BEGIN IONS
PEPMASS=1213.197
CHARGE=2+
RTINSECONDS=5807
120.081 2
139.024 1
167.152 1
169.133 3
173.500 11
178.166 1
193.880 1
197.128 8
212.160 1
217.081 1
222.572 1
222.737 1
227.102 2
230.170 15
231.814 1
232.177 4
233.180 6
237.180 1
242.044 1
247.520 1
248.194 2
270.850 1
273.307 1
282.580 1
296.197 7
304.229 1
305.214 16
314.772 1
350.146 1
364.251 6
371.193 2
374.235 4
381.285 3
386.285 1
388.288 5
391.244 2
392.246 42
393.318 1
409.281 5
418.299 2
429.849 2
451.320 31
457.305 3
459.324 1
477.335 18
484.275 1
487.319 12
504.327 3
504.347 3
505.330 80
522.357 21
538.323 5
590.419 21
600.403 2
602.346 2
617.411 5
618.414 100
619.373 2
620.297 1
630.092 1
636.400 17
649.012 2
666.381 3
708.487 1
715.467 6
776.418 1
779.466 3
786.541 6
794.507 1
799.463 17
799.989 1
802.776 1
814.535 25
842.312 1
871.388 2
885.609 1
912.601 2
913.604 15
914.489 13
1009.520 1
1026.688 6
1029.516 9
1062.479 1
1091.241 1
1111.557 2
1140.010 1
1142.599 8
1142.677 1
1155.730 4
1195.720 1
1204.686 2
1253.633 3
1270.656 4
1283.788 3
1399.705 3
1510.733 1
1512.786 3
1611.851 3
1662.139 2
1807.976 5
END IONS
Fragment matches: 451.320 is y1 | 522.357 is y2 | 636.400 is y3 | 799.463 is y4 | 914.489 is y5 | 1029.516 is y6 | 1142.599 is y7 | 1270.656 is y8 | 1399.705 is y9 | 1512.786 is y10 | 1611.851 is y11 | 1807.976 is y13 | 392.246 is b1 | 505.330 is b2 | 618.414 is b3 | 715.467 is b4 | 814.535 is b5 | 913.604 is b6 | 1026.688 is b7 | 1155.730 is b8 | 1283.788 is b9 | 504.347 is y2-H2O | 619.373 is y3-NH3 | 1253.633 is y8-NH3 | 487.319 is b2-H2O | 600.403 is b3-H2O | 364.251 is a1 | 477.335 is a2 | 590.419 is a3 | 786.541 is a5 | 885.609 is a6 | 1204.686 is precursor-NH3²⁺ | 169.133 is internal PV-CO | 197.128 is internal PV | 296.197 is internal PVV | 371.193 is internal LEQ | 409.281 is internal LPVV | 484.275 is internal LEQL | 538.323 is internal PVVLE | 666.381 is internal PVVLEQ | 305.214 is whole tag
Best hit: [TMTpro]-SLLPVVLEQLDDYNAK[TMTpro]
How sure: 0.99
Mods: a TMTpro tag on the N-terminus and a TMTpro tag on K16
Formula: C98[13C]14H183N21[15N]4O33
Monoisotopic mass: 2424.3761 Da
Matched intensity: 81%
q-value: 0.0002
Measured neutral mass: 2424.379 Da

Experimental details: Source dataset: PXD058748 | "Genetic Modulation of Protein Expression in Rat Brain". Taxon: Rattus norvegicus. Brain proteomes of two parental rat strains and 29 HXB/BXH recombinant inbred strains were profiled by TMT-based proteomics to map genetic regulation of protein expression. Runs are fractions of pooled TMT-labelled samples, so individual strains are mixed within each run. The sample: material: whole brain. Enzymatic digestion was performed using trypsin. The mass spectrometer used was Orbitrap Fusion, with HCD as the fragmentation method.